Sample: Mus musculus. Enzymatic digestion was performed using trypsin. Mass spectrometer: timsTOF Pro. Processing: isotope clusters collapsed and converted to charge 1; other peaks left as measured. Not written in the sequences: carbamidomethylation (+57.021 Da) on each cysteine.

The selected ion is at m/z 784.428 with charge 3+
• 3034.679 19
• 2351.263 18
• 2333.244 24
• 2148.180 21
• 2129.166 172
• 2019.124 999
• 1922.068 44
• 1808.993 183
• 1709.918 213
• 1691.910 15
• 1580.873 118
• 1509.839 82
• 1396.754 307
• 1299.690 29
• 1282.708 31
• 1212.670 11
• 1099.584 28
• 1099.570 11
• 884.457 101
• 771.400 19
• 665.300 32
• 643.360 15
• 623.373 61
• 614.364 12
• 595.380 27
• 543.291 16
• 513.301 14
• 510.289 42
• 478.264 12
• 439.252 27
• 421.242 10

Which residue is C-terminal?
Arginine (R).

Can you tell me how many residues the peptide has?
Peptide length = 22 residues.

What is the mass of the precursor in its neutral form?
In daltons, 2350.262, from (m/z − 1.00728) × 3.

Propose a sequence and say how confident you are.
GFQPLVEALPSISKPHSTSTVR (confidence 99%)

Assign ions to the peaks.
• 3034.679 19 ?
• 2351.263 18 parent+
• 2333.244 24 ?
• 2148.180 21 ?
• 2129.166 172 y20-H2O+
• 2019.124 999 y19+
• 1922.068 44 y18+
• 1808.993 183 y17+
• 1709.918 213 y16+
• 1691.910 15 y16-H2O+
• 1580.873 118 y15+
• 1509.839 82 y14+
• 1396.754 307 y13+
• 1299.690 29 y12+
• 1282.708 31 ?
• 1212.670 11 y11+
• 1099.584 28 y10+
• 1099.570 11 ?
• 884.457 101 y8+
• 771.400 19 b7+
• 665.300 32 ?
• 643.360 15 ?
• 623.373 61 int(PLVEAL)
• 614.364 12 ?
• 595.380 27 ?
• 543.291 16 b5+
• 513.301 14 int(PSISK)
• 510.289 42 int(PLVEA)
• 478.264 12 ?
• 439.252 27 int(PLVE)
• 421.242 10 ?

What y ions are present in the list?
y8, y10, y11, y12, y13, y14, y15, y16, y17, y18 and y19.